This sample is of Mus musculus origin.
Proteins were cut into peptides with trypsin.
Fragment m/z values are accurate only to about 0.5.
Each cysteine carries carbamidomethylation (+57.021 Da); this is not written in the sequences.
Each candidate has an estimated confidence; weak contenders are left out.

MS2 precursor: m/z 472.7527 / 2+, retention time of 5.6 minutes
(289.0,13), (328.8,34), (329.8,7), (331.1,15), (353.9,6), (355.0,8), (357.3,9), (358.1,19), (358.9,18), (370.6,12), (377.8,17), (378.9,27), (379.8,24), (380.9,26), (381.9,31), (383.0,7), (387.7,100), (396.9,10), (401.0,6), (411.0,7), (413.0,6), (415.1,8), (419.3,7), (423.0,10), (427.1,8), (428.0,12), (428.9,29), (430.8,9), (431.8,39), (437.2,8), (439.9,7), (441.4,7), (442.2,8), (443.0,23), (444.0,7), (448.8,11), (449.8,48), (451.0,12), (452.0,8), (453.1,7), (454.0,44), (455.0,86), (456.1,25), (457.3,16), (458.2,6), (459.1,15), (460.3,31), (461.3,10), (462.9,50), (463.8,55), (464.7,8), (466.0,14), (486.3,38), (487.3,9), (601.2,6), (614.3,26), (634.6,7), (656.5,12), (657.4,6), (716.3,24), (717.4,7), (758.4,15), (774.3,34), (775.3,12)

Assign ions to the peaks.
b3 at 331.1, y6++ at 387.7, y7++ at 437.2, b4-NH3 at 442.2, b4 at 459.1, precursor-H2O++ at 463.8, y4 at 486.3, y4 isotope at 487.3, y5 at 614.3, y6 at 774.3, y6 isotope at 775.3

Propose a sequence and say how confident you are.
AVCQPTLR (95%)

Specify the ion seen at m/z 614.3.
m/z 614.3 is labelled y5, which refers to the last 5 residues (QPTLR), charge 1+.

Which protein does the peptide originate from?
Protein WWC2 (Wwc2, Q6NXJ0), residues 1043 to 1050.